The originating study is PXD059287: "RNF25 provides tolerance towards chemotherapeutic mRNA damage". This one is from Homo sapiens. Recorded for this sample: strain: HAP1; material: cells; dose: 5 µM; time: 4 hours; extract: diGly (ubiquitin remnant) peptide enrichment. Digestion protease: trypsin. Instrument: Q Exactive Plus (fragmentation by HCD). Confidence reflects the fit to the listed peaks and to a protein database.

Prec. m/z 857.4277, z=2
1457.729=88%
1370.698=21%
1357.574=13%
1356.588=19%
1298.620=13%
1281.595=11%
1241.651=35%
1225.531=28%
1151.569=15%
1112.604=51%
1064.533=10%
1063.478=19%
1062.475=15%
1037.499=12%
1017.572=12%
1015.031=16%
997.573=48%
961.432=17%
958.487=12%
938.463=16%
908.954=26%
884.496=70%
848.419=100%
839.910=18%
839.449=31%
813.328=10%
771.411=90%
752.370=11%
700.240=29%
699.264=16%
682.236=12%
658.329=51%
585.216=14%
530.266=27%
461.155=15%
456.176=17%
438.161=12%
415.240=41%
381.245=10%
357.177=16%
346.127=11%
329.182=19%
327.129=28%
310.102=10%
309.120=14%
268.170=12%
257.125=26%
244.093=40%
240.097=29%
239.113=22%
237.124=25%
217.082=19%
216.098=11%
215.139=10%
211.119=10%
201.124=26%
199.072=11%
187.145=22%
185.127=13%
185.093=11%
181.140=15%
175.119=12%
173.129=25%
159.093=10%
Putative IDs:
* QQSEEDLLLQDFSR[Label:13C(6)], firm
Mods: a heavy SILAC label on R14 | Mass error: +5.6 ppm | Share of listed intensity explained: 64% | Cleavages seen: 12 of 13 | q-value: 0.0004 | From protein: Translocon-associated protein subunit gamma (SSR3, Q9UNL2) | Observed mass: 1712.841 Da
Peak annotations:
1457.729=88% y12
1370.698=21% y11
1357.574=13% ?
1356.588=19% ?
1298.620=13% ?
1281.595=11% b11-H2O
1241.651=35% y10
1225.531=28% ?
1151.569=15% ?
1112.604=51% y9
1064.533=10% ?
1063.478=19% ?
1062.475=15% ?
1037.499=12% ?
1017.572=12% ?
1015.031=16% ?
997.573=48% y8
961.432=17% ?
958.487=12% ?
938.463=16% ?
908.954=26% ?
884.496=70% y7
848.419=100% precursor-H2O++
839.910=18% ?
839.449=31% ?
813.328=10% b7-NH3
771.411=90% y6
752.370=11% ?
700.240=29% b6-NH3
699.264=16% b6-H2O
682.236=12% ?
658.329=51% y5
585.216=14% b5-NH3
530.266=27% y4
461.155=15% int SEED
456.176=17% b4-NH3
438.161=12% ?
415.240=41% y3
381.245=10% ?
357.177=16% int LQD
346.127=11% int SEE
329.182=19% ?
327.129=28% b3-NH3
310.102=10% ?
309.120=14% ?
268.170=12% y2
257.125=26% b2
244.093=40% int QD
240.097=29% b2-NH3
239.113=22% b2-H2O
237.124=25% ?
217.082=19% int SE
216.098=11% int QS
215.139=10% ?
211.119=10% ?
201.124=26% ?
199.072=11% int SE-H2O
187.145=22% ?
185.127=13% ?
185.093=11% ?
181.140=15% y1
175.119=12% ?
173.129=25% ?
159.093=10% ?